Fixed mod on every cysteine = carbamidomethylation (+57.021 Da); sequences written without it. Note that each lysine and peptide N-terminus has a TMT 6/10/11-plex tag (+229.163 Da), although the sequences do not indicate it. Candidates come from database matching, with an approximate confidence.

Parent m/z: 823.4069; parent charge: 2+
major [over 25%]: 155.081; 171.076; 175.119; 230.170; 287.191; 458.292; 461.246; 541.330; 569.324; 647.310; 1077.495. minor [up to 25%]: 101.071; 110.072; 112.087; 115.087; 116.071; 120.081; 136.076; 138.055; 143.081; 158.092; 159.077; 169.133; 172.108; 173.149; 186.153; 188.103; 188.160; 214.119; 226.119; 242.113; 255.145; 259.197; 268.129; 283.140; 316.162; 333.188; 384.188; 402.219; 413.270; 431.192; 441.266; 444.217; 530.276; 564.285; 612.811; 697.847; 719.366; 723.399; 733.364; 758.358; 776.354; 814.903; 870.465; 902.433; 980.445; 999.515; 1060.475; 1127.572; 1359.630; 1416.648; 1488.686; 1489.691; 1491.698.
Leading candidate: GPGQPGFEGEQGTR (secure)
Mods: only the fixed ones
Precursor mass error: -4.0 ppm
Share of listed intensity explained: 63%
Species: Homo sapiens
Specificity: one end was not made by the enzyme
Order taken from the database: P2-G3, G9-E10, G12-T13
What each peak is:
mz,ion
101.071,imm(Q)
112.087,imm(R-NH3)
120.081,imm(F)
155.081,int(PG)
158.092,y1-NH3
159.077,int(GT)
175.119,y1
226.119,int(QP)
230.170,whole tag
259.197,a1
283.140,int(PGQ)
287.191,b1
316.162,y3-NH3
333.188,y3
413.270,a3
431.192,int(PGFE)
441.266,b3
444.217,y4-NH3
461.246,y4
541.330,a4
569.324,b4
647.310,y6
723.399,b6
776.354,y7
814.903,precursor-NH3(2+)
870.465,b7
980.445,y9
999.515,b8
1060.475,y10-NH3
1077.495,y10
1359.630,y13

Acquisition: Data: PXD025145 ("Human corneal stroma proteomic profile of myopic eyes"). The material is from Homo sapiens. Cross-sectional case-control study comparing the corneal stroma proteome of eyes with low versus high myopia, using lenticules removed during small incision lenticule extraction surgery. Nine eyes per group were pooled into three mixtures per group, labelled with TMT and analysed together in one multiplex split into fractions; key proteins were validated by PRM. Recorded for this sample: run type: fraction series; material: corneal stroma tissue (surgical lenticule); clinical group: myopia; tmt channels: low myopia (3 pools) and high myopia (3 pools); fraction: fraction 2. Proteins were cut into peptides with trypsin. Spectra were recorded on Q Exactive using HCD fragmentation.